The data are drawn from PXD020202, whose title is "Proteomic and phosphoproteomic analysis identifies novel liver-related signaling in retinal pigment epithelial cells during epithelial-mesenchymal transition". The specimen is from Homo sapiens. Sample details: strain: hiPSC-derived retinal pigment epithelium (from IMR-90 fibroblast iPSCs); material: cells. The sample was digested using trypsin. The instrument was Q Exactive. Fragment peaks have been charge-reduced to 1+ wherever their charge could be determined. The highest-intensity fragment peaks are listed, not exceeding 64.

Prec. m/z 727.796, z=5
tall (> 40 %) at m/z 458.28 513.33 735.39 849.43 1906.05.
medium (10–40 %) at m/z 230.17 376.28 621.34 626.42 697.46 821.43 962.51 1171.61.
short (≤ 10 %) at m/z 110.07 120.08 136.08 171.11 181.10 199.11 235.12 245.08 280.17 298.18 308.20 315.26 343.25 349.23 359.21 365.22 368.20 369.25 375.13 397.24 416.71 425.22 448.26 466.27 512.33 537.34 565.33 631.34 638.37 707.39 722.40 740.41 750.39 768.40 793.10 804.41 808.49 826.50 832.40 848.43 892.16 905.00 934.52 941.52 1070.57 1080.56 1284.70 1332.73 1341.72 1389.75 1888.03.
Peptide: [+229.1629]-LDYNNIPTVVFSHPPIGTVGLTEDEAIHK[+229.1629] (very high)
PTMs: a TMT 6/10/11-plex tag on the N-terminus and a TMT 6/10/11-plex tag on K29; Theoretical neutral mass: 3633.9448 Da; Explained intensity: 91%; Bond coverage: 18 of 28; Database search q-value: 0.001; Neutral mass: 3633.944 Da; Residues whose order the peaks leave open: P7-H13, P15-V19
Fragment ions:
110.07 H immonium
120.08 F immonium
136.08 Y immonium
171.11 internal IG
181.10 internal PT-H2O
199.11 internal PT
230.17 whole tag
235.12 internal HP
245.08 internal ED
280.17 internal PTV-H2O
298.18 internal PTV
308.20 internal PPI
315.26 a1
343.25 b1
349.23 y4++
365.22 internal PPIG
376.28 y1
397.24 internal PTVV
458.28 b2
466.27 internal PPIGT
513.33 y2
565.33 internal PPIGTV
621.34 b3
626.42 y3
631.34 internal PTVVFS
697.46 y4
707.39 a4
735.39 b4
808.49 y5-H2O
821.43 a5
826.50 y5
832.40 b5-NH3
849.43 b5
905.00 y15++
934.52 a6
941.52 y6
962.51 b6
1070.57 y7
1171.61 y8
1284.70 y9
1341.72 y10
1888.03 y16-H2O
1906.05 y16